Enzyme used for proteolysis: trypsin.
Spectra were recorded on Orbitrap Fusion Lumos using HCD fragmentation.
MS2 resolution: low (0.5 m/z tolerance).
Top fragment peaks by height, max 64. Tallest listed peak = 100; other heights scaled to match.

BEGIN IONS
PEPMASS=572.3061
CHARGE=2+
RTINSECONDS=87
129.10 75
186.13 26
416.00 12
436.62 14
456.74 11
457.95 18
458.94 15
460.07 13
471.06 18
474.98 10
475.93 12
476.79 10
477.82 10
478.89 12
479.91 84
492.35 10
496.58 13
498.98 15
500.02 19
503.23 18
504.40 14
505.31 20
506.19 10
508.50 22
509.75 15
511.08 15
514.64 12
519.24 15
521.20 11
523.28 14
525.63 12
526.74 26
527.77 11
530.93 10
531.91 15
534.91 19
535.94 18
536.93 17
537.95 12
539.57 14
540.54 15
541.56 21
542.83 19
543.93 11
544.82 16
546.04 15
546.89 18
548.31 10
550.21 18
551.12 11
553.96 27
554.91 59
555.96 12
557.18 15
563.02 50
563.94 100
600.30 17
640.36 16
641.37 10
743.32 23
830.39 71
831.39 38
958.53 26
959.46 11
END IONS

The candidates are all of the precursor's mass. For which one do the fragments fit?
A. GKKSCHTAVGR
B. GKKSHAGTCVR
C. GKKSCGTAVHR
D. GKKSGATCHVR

GKKSCHTAVGR, listed as A. b and y ions matched to peaks: 12 for A, 10 for B, 9 for C and 9 for D.

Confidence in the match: 0.99
Peak labels: y9++ 479.91, y8+ 830.39, p-H2O++ 563.02, y8+ 13C 831.39, b2+ 186.13, y9+ 958.53, y7+ 743.32, y5+ 503.23, y6+ 640.36, y9+ 13C 959.46